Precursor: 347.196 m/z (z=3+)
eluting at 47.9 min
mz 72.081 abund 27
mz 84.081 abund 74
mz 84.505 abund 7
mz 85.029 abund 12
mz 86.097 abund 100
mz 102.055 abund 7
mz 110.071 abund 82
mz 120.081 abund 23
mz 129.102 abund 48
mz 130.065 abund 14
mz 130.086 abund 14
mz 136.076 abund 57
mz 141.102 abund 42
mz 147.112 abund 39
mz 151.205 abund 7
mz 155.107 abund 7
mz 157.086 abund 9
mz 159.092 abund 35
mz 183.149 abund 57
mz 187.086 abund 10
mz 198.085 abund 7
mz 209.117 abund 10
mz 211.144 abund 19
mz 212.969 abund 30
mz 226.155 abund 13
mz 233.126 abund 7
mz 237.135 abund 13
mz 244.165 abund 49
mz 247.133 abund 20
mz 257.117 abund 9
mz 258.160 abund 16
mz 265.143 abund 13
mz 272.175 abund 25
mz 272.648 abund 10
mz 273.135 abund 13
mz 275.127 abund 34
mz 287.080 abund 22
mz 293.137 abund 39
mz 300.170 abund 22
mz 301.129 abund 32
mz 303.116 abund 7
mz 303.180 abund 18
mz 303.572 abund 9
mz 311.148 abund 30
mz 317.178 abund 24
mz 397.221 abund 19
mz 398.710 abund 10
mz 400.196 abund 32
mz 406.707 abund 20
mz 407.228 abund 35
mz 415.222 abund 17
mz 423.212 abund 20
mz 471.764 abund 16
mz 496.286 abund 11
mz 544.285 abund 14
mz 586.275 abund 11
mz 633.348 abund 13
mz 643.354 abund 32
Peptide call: PLWVHYPK
Match probability: 99%
Matched intensity: 71%
Protein: Neutral alpha-glucosidase AB (GANAB, F1N6Y1)
Residues: 750-757
Residues whose order the peaks leave open: none
Peak identities:
86.10 immonium L/I
110.07 immonium H
84.08 immonium K-NH3
183.15 a2
136.08 immonium Y
244.17 y2
129.10 y1-H2O
147.11 y1
159.09 immonium W
407.23 y3
643.35 y5
400.20 int VHY
301.13 int HY
72.08 immonium V
272.18 int LW-CO
317.18 b5(2+)
300.17 int LW
406.71 y6-NH3(2+)
423.21 int WVH
397.22 b3
211.14 b2
415.22 y6(2+)
471.76 y7(2+)
130.09 y1-NH3
544.29 y4
273.14 int HY-CO
226.16 y2-H2O
633.35 b5
237.14 int VH
586.28 int WVHY
496.29 b4
272.65 y4(2+)
398.71 b6(2+)

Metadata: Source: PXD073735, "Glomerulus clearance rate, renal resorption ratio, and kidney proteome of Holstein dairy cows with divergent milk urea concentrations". The origin of the sample is Bos taurus. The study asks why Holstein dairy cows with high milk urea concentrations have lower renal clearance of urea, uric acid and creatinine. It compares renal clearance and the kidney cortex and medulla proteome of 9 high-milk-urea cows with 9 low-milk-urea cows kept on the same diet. Conditions of this sample: strain: German Holstein; material: kidney cortex and medulla; medium: total mixed ration, 15% crude protein. Protease: trypsin. Tandem mass spectra were obtained on Q Exactive HF.